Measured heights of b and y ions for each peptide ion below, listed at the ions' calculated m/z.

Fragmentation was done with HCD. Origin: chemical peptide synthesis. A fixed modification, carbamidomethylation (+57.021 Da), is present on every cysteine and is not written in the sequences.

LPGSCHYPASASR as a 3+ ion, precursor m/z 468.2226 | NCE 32
m/z: 888.43; int: 40; ann: y8
m/z: 815.35; int: 27; ann: b7
m/z: 751.37; int: 121; ann: y7
m/z: 652.29; int: 142; ann: b6
m/z: 645.29; int: 476; ann: y12++
m/z: 596.76; int: 282; ann: y11++
m/z: 588.31; int: 1000; ann: y6
m/z: 568.25; int: 65; ann: y10++
m/z: 524.74; int: 29; ann: y9++
m/z: 491.26; int: 177; ann: y5
m/z: 444.72; int: 42; ann: y8++
m/z: 420.22; int: 183; ann: y4
m/z: 408.18; int: 23; ann: b7++
m/z: 376.19; int: 54; ann: y7++
m/z: 333.19; int: 25; ann: y3
m/z: 326.65; int: 44; ann: b6++
m/z: 294.66; int: 416; ann: y6++
m/z: 262.15; int: 13; ann: y2
m/z: 211.14; int: 46; ann: b2
m/z: 175.12; int: 89; ann: y1

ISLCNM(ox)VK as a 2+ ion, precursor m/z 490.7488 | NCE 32
m/z: 867.41; int: 1000; ann: y7
m/z: 834.38; int: 3; ann: b7
m/z: 780.37; int: 571; ann: y6
m/z: 667.29; int: 766; ann: y5
m/z: 588.28; int: 9; ann: b5
m/z: 507.26; int: 296; ann: y4
m/z: 474.24; int: 7; ann: b4
m/z: 434.21; int: 28; ann: y7++
m/z: 393.22; int: 89; ann: y3
m/z: 390.69; int: 154; ann: y6++
m/z: 334.15; int: 60; ann: y5++
m/z: 314.21; int: 8; ann: b3
m/z: 246.18; int: 47; ann: y2
m/z: 201.12; int: 452; ann: b2
m/z: 147.11; int: 82; ann: y1

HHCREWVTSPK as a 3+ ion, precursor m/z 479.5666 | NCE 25
m/z: 846.44; int: 16; ann: y7
m/z: 717.39; int: 24; ann: y6
m/z: 650.32; int: 1000; ann: y10++
m/z: 645.79; int: 50; ann: b10++
m/z: 597.27; int: 524; ann: b9++
m/z: 581.79; int: 528; ann: y9++
m/z: 553.75; int: 102; ann: b8++
m/z: 531.31; int: 32; ann: y5
m/z: 503.23; int: 111; ann: b7++
m/z: 501.77; int: 23; ann: y8++
m/z: 453.69; int: 51; ann: b6++
m/z: 432.25; int: 26; ann: y4
m/z: 360.65; int: 33; ann: b5++
m/z: 331.20; int: 37; ann: y3
m/z: 296.13; int: 31; ann: b4++
m/z: 275.13; int: 150; ann: b2
m/z: 244.17; int: 232; ann: y2
m/z: 147.11; int: 138; ann: y1
m/z: 138.07; int: 43; ann: b2++

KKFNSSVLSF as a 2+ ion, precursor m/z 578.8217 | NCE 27
m/z: 1028.54; int: 24; ann: y9
m/z: 991.56; int: 227; ann: b9
m/z: 904.53; int: 887; ann: b8
m/z: 900.45; int: 11; ann: y8
m/z: 791.44; int: 469; ann: b7
m/z: 692.37; int: 61; ann: b6
m/z: 605.34; int: 50; ann: b5
m/z: 518.31; int: 38; ann: b4
m/z: 496.28; int: 256; ann: b9++
m/z: 465.27; int: 19; ann: y4
m/z: 452.77; int: 149; ann: b8++
m/z: 404.27; int: 28; ann: b3
m/z: 396.22; int: 84; ann: b7++
m/z: 366.20; int: 105; ann: y3
m/z: 346.69; int: 10; ann: b6++
m/z: 257.20; int: 48; ann: b2
m/z: 253.12; int: 1000; ann: y2
m/z: 166.09; int: 418; ann: y1

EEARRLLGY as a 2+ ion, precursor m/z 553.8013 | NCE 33
m/z: 621.37; int: 68; ann: y5
m/z: 489.28; int: 364; ann: y8++
m/z: 486.23; int: 22; ann: b4
m/z: 463.26; int: 410; ann: b8++
m/z: 434.75; int: 54; ann: b7++
m/z: 424.76; int: 1000; ann: y7++
m/z: 389.24; int: 19; ann: y6++
m/z: 378.21; int: 45; ann: b6++
m/z: 352.19; int: 38; ann: y3
m/z: 321.67; int: 75; ann: b5++
m/z: 259.09; int: 65; ann: b2
m/z: 239.10; int: 337; ann: y2
m/z: 182.08; int: 607; ann: y1

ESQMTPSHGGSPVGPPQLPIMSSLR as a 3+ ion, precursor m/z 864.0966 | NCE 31
m/z: 1491.84; int: 29; ann: y14
m/z: 1394.78; int: 17; ann: y13
m/z: 1352.59; int: 133; ann: b14
m/z: 1295.71; int: 106; ann: y12
m/z: 1238.69; int: 81; ann: y11
m/z: 1187.60; int: 17; ann: y23++
m/z: 1141.64; int: 394; ann: y10
m/z: 1123.57; int: 40; ann: y22++
m/z: 1099.45; int: 92; ann: b11
m/z: 1058.05; int: 17; ann: y21++
m/z: 1044.59; int: 78; ann: y9
m/z: 1007.53; int: 59; ann: y20++
m/z: 999.49; int: 14; ann: b20++
m/z: 916.53; int: 164; ann: y8
m/z: 915.49; int: 21; ann: y18++
m/z: 837.88; int: 20; ann: b17++
m/z: 803.44; int: 1000; ann: y7
m/z: 746.42; int: 14; ann: y14++
m/z: 725.33; int: 13; ann: b15++
m/z: 706.39; int: 49; ann: y6
m/z: 648.36; int: 32; ann: y12++
m/z: 619.85; int: 477; ann: y11++
m/z: 593.31; int: 111; ann: y5
m/z: 571.32; int: 76; ann: y10++
m/z: 476.18; int: 14; ann: b4
m/z: 462.27; int: 52; ann: y4
m/z: 402.23; int: 64; ann: y7++
m/z: 375.24; int: 22; ann: y3
m/z: 345.14; int: 50; ann: b3
m/z: 217.08; int: 13; ann: b2
m/z: 175.12; int: 105; ann: y1

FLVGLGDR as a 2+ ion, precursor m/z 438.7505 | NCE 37
m/z: 729.43; int: 109; ann: y7
m/z: 616.34; int: 1000; ann: y6
m/z: 517.27; int: 828; ann: y5
m/z: 460.25; int: 110; ann: y4
m/z: 417.25; int: 4; ann: b4
m/z: 360.23; int: 3; ann: b3
m/z: 347.17; int: 138; ann: y3
m/z: 290.15; int: 19; ann: y2
m/z: 261.16; int: 325; ann: b2
m/z: 230.63; int: 3; ann: y4++
m/z: 175.12; int: 572; ann: y1

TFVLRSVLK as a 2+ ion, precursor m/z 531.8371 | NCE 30
m/z: 961.62; int: 65; ann: y8
m/z: 916.56; int: 787; ann: b8
m/z: 814.55; int: 1000; ann: y7
m/z: 803.48; int: 588; ann: b7
m/z: 715.48; int: 449; ann: y6
m/z: 704.41; int: 102; ann: b6
m/z: 617.38; int: 56; ann: b5
m/z: 602.40; int: 125; ann: y5
m/z: 481.31; int: 306; ann: y8++
m/z: 461.28; int: 9; ann: b4
m/z: 446.30; int: 46; ann: y4
m/z: 407.78; int: 277; ann: y7++
m/z: 402.24; int: 58; ann: b7++
m/z: 359.27; int: 14; ann: y3
m/z: 352.71; int: 16; ann: b6++
m/z: 348.19; int: 104; ann: b3
m/z: 260.20; int: 307; ann: y2
m/z: 249.12; int: 607; ann: b2
m/z: 147.11; int: 672; ann: y1